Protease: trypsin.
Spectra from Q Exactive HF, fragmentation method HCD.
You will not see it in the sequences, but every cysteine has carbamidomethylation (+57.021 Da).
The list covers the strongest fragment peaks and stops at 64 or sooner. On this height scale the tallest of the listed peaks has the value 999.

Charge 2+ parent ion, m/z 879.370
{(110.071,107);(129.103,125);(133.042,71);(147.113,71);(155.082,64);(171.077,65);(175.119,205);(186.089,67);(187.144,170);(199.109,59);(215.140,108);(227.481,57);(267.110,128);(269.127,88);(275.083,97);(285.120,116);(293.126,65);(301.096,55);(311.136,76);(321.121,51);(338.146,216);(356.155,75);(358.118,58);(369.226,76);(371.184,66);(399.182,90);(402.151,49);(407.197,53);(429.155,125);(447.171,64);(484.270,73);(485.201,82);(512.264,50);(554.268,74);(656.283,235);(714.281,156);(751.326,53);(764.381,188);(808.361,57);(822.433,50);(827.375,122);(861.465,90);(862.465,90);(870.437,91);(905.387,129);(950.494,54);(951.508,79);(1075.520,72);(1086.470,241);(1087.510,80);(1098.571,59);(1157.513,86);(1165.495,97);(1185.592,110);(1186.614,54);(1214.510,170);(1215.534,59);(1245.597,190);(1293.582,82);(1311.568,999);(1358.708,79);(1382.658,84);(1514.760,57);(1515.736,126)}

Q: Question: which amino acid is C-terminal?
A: Lysine, symbol K.

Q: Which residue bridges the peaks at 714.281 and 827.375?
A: The residue mass of leucine or isoleucine (L/I) is 113.084, which matches the gap of 113.094.

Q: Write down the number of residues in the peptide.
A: Its length is 17 residues.

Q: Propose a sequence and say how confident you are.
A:
#1 GGCTAPGAGSDICFMQ(deam)K 95%

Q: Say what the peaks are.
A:
| m/z | ion |
|---|---|
| 129.103 | y1-H2O |
| 133.042 | imm C(cam) |
| 147.113 | y1 |
| 186.089 | int GAG |
| 275.083 | b3 |
| 358.118 | b4-H2O |
| 407.197 | y3 |
| 429.155 | b5-H2O |
| 447.171 | b5 |
| 485.201 | int PGAGSD |
| 554.268 | y4 |
| 656.283 | y12^2 |
| 714.281 | y5 |
| 827.375 | y6 |
| 1086.470 | y9 |
| 1157.513 | y10 |
| 1214.510 | y11 |
| 1293.582 | y12-H2O |
| 1311.568 | y12 |

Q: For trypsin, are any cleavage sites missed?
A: No missed cleavages.